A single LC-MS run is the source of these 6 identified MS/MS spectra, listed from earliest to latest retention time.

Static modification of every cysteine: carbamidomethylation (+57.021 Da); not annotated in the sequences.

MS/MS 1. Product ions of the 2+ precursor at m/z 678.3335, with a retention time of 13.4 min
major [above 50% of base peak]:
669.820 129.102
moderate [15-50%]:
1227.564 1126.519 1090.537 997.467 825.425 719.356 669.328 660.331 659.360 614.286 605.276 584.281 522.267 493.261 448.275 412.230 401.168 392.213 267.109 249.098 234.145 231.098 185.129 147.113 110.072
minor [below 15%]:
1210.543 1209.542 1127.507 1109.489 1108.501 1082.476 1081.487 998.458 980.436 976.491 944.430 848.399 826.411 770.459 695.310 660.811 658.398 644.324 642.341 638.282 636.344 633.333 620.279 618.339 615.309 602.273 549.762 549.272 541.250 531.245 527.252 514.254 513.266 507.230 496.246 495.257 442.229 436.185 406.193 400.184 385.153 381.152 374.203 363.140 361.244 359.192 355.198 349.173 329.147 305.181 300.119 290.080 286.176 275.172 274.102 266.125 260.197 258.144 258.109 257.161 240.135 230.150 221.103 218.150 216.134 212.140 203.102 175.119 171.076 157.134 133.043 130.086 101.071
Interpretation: KTEGDLQGDHQK
Posterior probability: 0.99
Runners-up: -
Precursor mass error: +3.5 ppm
Explained intensity: 47%
Organism: Homo sapiens
Neutral mass: 1354.652 Da
Peaks accounted for: 147.113 -> y1, 275.172 -> y2, 412.230 -> y3, 527.252 -> y4, 584.281 -> y5, 825.425 -> y7, 997.467 -> y9, 1126.519 -> y10, 1227.564 -> y11, 614.286 -> y11++, 230.150 -> b2, 359.192 -> b3, 531.245 -> b5, 644.324 -> b6, 944.430 -> b9, 1081.487 -> b10, 541.250 -> b10++, 1209.542 -> b11, 605.276 -> b11++, 129.102 -> y1-H2O, 130.086 -> y1-NH3, 257.161 -> y2-H2O, 258.144 -> y2-NH3, 695.310 -> y6-NH3, 980.436 -> y9-NH3, 1108.501 -> y10-H2O, 1109.489 -> y10-NH3, 1210.543 -> y11-NH3, 212.140 -> b2-H2O, 406.193 -> b8-H2O++, 669.328 -> parent-H2O++, 669.820 -> parent-NH3++, 381.152 -> int. DHQ, 101.071 -> immonium Q, 110.072 -> immonium H

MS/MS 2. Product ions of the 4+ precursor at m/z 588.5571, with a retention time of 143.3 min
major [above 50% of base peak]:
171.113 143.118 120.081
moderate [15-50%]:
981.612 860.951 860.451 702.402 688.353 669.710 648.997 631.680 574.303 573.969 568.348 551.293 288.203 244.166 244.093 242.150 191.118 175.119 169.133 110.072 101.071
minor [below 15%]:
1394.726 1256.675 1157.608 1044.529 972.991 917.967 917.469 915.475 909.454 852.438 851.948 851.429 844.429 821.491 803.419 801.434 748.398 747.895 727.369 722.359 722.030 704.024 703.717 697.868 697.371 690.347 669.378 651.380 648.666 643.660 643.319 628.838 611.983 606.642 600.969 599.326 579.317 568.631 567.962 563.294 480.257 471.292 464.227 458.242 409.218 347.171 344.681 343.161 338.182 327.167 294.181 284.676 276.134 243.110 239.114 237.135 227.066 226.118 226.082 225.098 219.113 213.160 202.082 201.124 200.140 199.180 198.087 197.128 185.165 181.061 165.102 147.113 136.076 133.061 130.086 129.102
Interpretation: AVAFQNPQTHVIENLHAAAYR picked at isotope +1
Posterior probability: 0.90
Runners-up: -
Explained intensity: 66%
Organism: Homo sapiens
Neutral mass: 2350.199 Da (M+1 peak)
Peaks accounted for: 175.119 -> y1, 338.182 -> y2, 409.218 -> y3, 480.257 -> y4, 551.293 -> y5, 688.353 -> y6, 344.681 -> y6++, 801.434 -> y7, 915.475 -> y8, 458.242 -> y8++, 1044.529 -> y9, 1157.608 -> y10, 1256.675 -> y11, 628.838 -> y11++, 697.371 -> y12++, 747.895 -> y13++, 860.451 -> y15++, 573.969 -> y15+++, 917.469 -> y16++, 611.983 -> y16+++, 727.369 -> y19+++, 171.113 -> b2, 242.150 -> b3, 972.991 -> y17-NH3++, 143.118 -> a2, 185.165 -> int. VI-CO, 191.118 -> int. AF-CO, 213.160 -> int. VI, 219.113 -> int. AF, 226.082 -> int. EN-H2O, 226.118 -> int. PQ, 237.135 -> int. HV, 239.114 -> int. TH, 243.110 -> int. QN, 244.093 -> int. EN, 276.134 -> int. FQ, 327.167 -> int. PQT, 347.171 -> int. AFQ, 464.227 -> int. PQTH, 563.294 -> int. PQTHV, 101.071 -> immonium Q, 110.072 -> immonium H, 120.081 -> immonium F, 136.076 -> immonium Y, 574.303 -> y15+++ isotope, 697.868 -> y12++ isotope, 748.398 -> y13++ isotope, 860.951 -> y15++ isotope, 917.967 -> y16++ isotope

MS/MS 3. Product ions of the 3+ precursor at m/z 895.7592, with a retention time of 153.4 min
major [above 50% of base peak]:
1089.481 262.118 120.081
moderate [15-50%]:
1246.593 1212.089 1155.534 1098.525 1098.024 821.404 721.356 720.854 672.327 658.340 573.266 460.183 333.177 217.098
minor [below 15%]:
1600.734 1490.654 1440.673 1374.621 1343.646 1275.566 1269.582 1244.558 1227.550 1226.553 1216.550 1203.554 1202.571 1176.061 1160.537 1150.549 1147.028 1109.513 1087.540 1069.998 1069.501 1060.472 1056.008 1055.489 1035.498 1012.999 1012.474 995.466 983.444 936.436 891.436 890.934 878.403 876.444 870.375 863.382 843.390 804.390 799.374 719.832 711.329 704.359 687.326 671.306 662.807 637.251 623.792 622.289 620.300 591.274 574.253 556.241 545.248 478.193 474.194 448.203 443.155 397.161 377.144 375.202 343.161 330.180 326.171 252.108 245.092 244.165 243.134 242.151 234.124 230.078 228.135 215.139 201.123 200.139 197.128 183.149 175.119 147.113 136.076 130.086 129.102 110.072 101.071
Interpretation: FNIDGNNERPSPPPNVDYPLDGEK picked at isotope +1
Posterior probability: 0.90
Runners-up: -
Explained intensity: 61%
Organism: Homo sapiens
Neutral mass: 2684.256 Da (M+1 peak)
Peaks accounted for: 147.113 -> y1, 333.177 -> y3, 448.203 -> y4, 658.340 -> y6, 821.404 -> y7, 936.436 -> y8, 1035.498 -> y9, 1246.593 -> y11, 623.792 -> y11++, 1343.646 -> y12, 672.327 -> y12++, 720.854 -> y13++, 890.934 -> y16++, 1012.474 -> y18++, 1069.501 -> y19++, 1098.024 -> y20++, 1155.534 -> y21++, 1212.089 -> y22++, 262.118 -> b2, 375.202 -> b3, 1060.472 -> b9, 1244.558 -> b11, 671.306 -> b12++, 719.832 -> b13++, 1269.582 -> b23++, 129.102 -> y1-H2O, 130.086 -> y1-NH3, 1147.028 -> y21-NH3++, 1203.554 -> y22-NH3++, 245.092 -> b2-NH3, 1226.553 -> b11-H2O, 1227.550 -> b11-NH3, 662.807 -> b12-NH3++, 711.329 -> b13-NH3++, 234.124 -> a2, 200.139 -> int. NI-CO, 228.135 -> int. NI, 326.171 -> int. PLD, 343.161 -> int. NID, 620.300 -> int. PPPNVD, 120.081 -> immonium F, 136.076 -> immonium Y, 721.356 -> y13++ isotope, 891.436 -> y16++ isotope, 1069.998 -> y19++ isotope, 1098.525 -> y20++ isotope

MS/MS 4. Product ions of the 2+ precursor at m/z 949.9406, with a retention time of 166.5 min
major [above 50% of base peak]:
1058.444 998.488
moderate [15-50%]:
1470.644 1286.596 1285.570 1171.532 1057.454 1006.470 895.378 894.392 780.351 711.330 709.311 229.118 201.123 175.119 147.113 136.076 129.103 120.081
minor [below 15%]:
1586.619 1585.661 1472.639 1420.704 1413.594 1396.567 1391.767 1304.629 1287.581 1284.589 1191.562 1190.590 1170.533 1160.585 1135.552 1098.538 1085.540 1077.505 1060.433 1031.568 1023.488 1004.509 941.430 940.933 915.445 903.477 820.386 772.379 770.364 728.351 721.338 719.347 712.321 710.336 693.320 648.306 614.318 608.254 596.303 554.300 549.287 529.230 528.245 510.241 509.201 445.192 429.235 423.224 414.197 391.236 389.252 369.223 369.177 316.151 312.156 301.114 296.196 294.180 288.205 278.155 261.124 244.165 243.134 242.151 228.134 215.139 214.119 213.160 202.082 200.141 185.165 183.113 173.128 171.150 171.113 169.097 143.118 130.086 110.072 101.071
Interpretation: LSLDGQNIYN[+0.9840]ACCTLR
Posterior probability: 0.95
Runners-up: -
Precursor mass error: +0.2 ppm
Explained intensity: 46%
Organism: Homo sapiens
Neutral mass: 1897.867 Da
Peaks accounted for: 175.119 -> y1, 288.205 -> y2, 389.252 -> y3, 549.287 -> y4, 709.311 -> y5, 780.351 -> y6, 895.378 -> y7, 1058.444 -> y8, 1171.532 -> y9, 1285.570 -> y10, 1470.644 -> y12, 1585.661 -> y13, 201.123 -> b2, 429.235 -> b4, 614.318 -> b6, 728.351 -> b7, 1004.509 -> b9, 1190.590 -> b11, 183.113 -> b2-H2O, 296.196 -> b3-H2O, 596.303 -> b6-H2O, 711.330 -> b7-NH3, 173.128 -> a2, 940.933 -> parent-H2O++, 941.430 -> parent-NH3++, 200.141 -> int. NI-CO, 215.139 -> int. TL, 228.134 -> int. NI, 229.118 -> int. LD, 301.114 -> int. DGQ, 316.151 -> int. SLD, 414.197 -> int. LDGQ, 101.071 -> immonium Q, 136.076 -> immonium Y

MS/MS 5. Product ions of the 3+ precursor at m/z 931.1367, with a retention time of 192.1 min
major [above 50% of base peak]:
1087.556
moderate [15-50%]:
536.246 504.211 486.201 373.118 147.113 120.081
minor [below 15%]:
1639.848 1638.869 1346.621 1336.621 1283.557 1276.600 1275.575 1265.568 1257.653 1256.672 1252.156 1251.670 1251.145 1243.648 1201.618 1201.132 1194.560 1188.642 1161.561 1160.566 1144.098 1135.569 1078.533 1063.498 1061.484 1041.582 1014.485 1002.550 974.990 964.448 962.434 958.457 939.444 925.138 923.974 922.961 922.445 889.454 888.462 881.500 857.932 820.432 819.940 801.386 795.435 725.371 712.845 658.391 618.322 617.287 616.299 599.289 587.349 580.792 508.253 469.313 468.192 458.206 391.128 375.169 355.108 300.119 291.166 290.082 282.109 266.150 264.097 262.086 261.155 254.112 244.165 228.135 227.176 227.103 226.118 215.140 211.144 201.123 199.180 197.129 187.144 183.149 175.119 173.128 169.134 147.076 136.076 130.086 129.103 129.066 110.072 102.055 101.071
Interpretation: ECTLLPETAHPDAAFQLTHAAQQLK picked at isotope +1
Posterior probability: 0.90
Runners-up: -
Explained intensity: 53%
Organism: Homo sapiens
Neutral mass: 2790.388 Da (M+1 peak)
Peaks accounted for: 147.113 -> y1, 587.349 -> y5, 658.391 -> y6, 795.435 -> y7, 1638.869 -> y15, 819.940 -> y15++, 888.462 -> y16++, 923.974 -> y17++, 1087.556 -> y20++, 1144.098 -> y21++, 1251.145 -> y23++, 290.082 -> b2, 391.128 -> b3, 504.211 -> b4, 617.287 -> b5, 129.103 -> y1-H2O, 130.086 -> y1-NH3, 1078.533 -> y20-H2O++, 1135.569 -> y21-NH3++, 373.118 -> b3-H2O, 486.201 -> b4-H2O, 599.289 -> b5-H2O, 616.299 -> b11-H2O++, 1346.621 -> b12-H2O, 939.444 -> b17-NH3++, 102.055 -> a1, 262.086 -> a2, 925.138 -> parent-NH3+++, 183.149 -> int. LP-CO, 187.144 -> int. TL-CO, 197.129 -> int. TL-H2O, 199.180 -> int. LL-CO, 211.144 -> int. LP, 215.140 -> int. TL, 227.103 -> int. PE, 227.176 -> int. LL, 375.169 -> int. CTL, 536.246 -> int. PETAH, 101.071 -> immonium Q, 110.072 -> immonium H, 120.081 -> immonium F

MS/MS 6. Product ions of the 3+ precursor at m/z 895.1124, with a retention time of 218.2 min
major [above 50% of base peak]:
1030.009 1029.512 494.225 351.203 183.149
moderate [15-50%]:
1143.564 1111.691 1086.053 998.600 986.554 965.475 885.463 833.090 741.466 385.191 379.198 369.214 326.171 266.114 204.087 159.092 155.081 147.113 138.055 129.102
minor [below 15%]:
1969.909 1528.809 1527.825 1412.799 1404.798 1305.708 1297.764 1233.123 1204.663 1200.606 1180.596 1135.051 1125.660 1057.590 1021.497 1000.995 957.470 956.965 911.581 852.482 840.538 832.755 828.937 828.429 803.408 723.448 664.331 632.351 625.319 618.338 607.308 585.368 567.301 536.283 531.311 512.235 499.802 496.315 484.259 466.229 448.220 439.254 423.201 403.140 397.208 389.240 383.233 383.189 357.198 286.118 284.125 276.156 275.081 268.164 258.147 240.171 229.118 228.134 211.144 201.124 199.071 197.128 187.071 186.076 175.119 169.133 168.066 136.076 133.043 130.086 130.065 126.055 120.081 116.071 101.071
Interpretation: EGPIDLGACNQDDWISAVRPVIEK picked at isotope +1
Posterior probability: 0.90
Runners-up: -
Explained intensity: 69%
Organism: Homo sapiens
Neutral mass: 2682.315 Da (M+1 peak)
Peaks accounted for: 147.113 -> y1, 276.156 -> y2, 389.240 -> y3, 585.368 -> y5, 741.466 -> y6, 840.538 -> y7, 911.581 -> y8, 998.600 -> y9, 499.802 -> y9++, 1111.691 -> y10, 1297.764 -> y11, 1412.799 -> y12, 1527.825 -> y13, 828.429 -> y14++, 885.463 -> y15++, 965.475 -> y16++, 1000.995 -> y17++, 1029.512 -> y18++, 1086.053 -> y19++, 1143.564 -> y20++, 832.755 -> y22+++, 187.071 -> b2, 284.125 -> b3, 397.208 -> b4, 512.235 -> b5, 625.319 -> b6, 129.102 -> y1-H2O, 130.086 -> y1-NH3, 258.147 -> y2-H2O, 723.448 -> y6-H2O, 956.965 -> y16-NH3++, 1135.051 -> y20-NH3++, 266.114 -> b3-H2O, 379.198 -> b4-H2O, 494.225 -> b5-H2O, 607.308 -> b6-H2O, 664.331 -> b7-H2O, 369.214 -> a4, 155.081 -> int. GP, 169.133 -> int. PV-CO, 183.149 -> int. PI-CO, 197.128 -> int. PV, 201.124 -> int. IS, 211.144 -> int. PI, 229.118 -> int. ID, 268.164 -> int. GPI, 275.081 -> int. CN, 326.171 -> int. PID, 403.140 -> int. CNQ, 439.254 -> int. PIDL, 101.071 -> immonium Q, 133.043 -> immonium C(cam), 159.092 -> immonium W, 828.937 -> y14++ isotope, 833.090 -> y22+++ isotope, 957.470 -> y16-NH3++ isotope, 1030.009 -> y18++ isotope

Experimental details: The sample was obtained from Homo sapiens. Sample conditions: material: cell line; strain: A2780. The protease used was trypsin. Fragmentation: HCD.